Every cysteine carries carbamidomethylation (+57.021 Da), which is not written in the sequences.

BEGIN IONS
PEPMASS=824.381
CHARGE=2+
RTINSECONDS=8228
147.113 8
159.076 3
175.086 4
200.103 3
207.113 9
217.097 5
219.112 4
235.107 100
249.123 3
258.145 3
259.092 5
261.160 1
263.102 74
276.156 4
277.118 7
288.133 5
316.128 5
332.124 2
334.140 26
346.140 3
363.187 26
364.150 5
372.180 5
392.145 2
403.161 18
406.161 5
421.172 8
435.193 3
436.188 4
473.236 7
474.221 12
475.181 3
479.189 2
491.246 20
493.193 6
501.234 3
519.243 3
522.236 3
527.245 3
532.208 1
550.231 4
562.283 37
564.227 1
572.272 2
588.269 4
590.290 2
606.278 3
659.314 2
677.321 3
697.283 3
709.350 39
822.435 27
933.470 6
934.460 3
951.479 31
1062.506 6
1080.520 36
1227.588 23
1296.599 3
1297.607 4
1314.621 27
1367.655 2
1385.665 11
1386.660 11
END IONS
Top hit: DFASFEELFAQSEK
Estimated confidence: 99%
Modifications: none; Calculated mass: 1646.7464 Da; Matched intensity: 90%; Bond coverage: 12 of 13; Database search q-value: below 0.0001; Precursor neutral mass: 1646.747 Da
What each peak is:
y(1)	147.113
int. AS	159.076
int. AQ	200.103
int. FA	219.112
a(2)	235.107
int. FE-CO	249.123
y(2)-H2O	258.145
int. EE	259.092
int. LF	261.160
b(2)	263.102
y(2)	276.156
int. FE	277.118
b(3)-H2O	316.128
b(3)	334.140
int. SFE-H2O	346.140
y(3)	363.187
int. SFE	364.150
b(4)-H2O	403.161
int. FEE	406.161
b(4)	421.172
y(4)-H2O	473.236
y(4)-NH3	474.221
y(4)	491.246
int. SFEE	493.193
int. FEEL	519.243
b(5)-H2O	550.231
y(5)	562.283
b(6)	697.283
y(6)	709.350
y(7)	822.435
y(8)-H2O	933.470
y(8)-NH3	934.460
y(8)	951.479
y(9)-H2O	1062.506
y(9)	1080.520
y(10)	1227.588
y(11)-H2O	1296.599
y(11)-H2O iso1	1297.607
y(11)	1314.621
y(12)-H2O	1367.655
y(12)	1385.665
y(12) iso1	1386.660

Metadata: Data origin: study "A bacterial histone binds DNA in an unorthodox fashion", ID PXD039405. Sample details: organism: Bdellovibrio bacteriovorus; material: cells; extract: whole cell extract; method: Q Exactive, HCD, 120 min gradient. Digest: trypsin. How were the ions fragmented? By HCD.